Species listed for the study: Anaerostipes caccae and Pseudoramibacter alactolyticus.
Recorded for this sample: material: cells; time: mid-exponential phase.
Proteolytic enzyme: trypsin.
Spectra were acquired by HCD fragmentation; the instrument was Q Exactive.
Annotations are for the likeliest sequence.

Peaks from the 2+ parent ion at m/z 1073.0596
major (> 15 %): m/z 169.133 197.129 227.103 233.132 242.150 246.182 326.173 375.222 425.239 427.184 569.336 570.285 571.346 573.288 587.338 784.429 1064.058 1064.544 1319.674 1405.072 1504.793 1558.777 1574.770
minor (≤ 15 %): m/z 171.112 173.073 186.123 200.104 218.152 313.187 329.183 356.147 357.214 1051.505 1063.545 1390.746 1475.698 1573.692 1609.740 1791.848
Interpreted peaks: none
Putative peptide: unidentified
Precursor neutral mass: 2144.105 Da